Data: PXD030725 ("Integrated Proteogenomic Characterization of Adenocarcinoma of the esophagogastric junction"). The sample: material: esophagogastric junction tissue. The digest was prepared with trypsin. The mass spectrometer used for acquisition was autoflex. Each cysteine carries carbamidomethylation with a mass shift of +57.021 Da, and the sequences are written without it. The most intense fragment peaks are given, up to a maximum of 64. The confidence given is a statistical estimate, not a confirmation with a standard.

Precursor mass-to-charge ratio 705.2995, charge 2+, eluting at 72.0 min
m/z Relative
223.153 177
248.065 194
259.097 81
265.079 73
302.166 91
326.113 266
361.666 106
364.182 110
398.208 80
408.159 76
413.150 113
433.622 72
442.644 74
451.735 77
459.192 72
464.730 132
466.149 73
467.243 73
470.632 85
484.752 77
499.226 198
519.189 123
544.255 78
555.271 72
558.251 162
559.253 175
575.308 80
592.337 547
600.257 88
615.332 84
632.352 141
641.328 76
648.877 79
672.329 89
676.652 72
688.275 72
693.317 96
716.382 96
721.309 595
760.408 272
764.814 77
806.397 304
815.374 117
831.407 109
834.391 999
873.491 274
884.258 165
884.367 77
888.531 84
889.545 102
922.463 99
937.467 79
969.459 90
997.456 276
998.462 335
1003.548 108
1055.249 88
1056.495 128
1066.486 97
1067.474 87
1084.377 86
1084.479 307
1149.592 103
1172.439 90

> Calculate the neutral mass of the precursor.
1408.584 Da [(m/z − 1.00728) × 2].

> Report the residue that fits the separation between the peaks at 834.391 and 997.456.
Gap 163.065: tyrosine (Y), residue mass 163.063.

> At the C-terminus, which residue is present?
Phenylalanine (F)

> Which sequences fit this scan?
#1 HIFCYLYSCF (0.98)

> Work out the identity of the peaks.
b6+ at 834.391, b5+ at 721.309, b7+ iso1 at 998.462, b8+ at 1084.479, a6+ at 806.397, b7+ at 997.456, y2+ at 326.113, b7++ at 499.226, a2+ at 223.153, b4+ at 558.251, a8+ at 1056.495, y3+ at 413.150, LYS internal at 364.182, b8-H2O+ at 1066.486, a5+ at 693.317, a7+ at 969.459

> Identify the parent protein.
Ubiquitin conjugation factor E4 A (UBE4A, Q14139), residues 172 to 181.

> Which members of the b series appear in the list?
b4, b5, b6, b7 and b8.